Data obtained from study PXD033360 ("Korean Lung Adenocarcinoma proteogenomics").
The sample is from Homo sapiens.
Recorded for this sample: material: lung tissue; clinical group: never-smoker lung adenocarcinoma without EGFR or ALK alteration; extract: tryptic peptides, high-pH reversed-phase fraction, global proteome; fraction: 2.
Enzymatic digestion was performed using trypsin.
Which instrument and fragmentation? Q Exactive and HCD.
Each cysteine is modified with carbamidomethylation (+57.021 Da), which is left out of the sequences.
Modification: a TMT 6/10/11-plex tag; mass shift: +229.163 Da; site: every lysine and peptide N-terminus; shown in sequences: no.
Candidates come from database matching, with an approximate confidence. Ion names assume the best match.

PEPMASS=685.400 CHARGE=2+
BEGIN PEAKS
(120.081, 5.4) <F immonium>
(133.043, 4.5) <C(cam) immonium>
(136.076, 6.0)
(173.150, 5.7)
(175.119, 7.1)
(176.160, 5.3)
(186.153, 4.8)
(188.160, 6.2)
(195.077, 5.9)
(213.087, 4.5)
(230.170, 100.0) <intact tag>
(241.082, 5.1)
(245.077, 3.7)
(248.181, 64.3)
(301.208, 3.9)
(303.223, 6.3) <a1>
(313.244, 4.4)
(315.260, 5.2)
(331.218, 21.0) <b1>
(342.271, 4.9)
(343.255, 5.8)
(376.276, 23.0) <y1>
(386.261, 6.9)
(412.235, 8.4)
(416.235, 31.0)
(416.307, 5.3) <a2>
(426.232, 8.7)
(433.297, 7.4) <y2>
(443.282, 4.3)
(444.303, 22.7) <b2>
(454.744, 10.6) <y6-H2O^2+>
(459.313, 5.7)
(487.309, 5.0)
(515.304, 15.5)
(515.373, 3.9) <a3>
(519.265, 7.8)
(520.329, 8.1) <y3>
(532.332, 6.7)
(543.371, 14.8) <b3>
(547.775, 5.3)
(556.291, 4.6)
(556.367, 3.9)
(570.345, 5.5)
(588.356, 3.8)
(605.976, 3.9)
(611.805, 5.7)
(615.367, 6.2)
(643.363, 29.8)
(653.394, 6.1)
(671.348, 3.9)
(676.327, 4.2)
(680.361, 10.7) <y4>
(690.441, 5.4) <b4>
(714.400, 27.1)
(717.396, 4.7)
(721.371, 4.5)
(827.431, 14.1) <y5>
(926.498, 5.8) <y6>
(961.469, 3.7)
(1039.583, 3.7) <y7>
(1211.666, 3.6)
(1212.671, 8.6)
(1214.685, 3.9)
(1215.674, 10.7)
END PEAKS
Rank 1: TLVFCSGK
Est. probability: 99%
Alternative assignments: n/a
Modifications: only the fixed ones | Elemental formula: C56[13C]8H106N12[15N]2O16S | Calculated monoisotopic mass: 1368.7841 Da | Matched intensity: 41% | Backbone bonds with an ion: 7 of 7 | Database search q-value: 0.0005 | Taxon: Homo sapiens | Observed mass: 1368.785 Da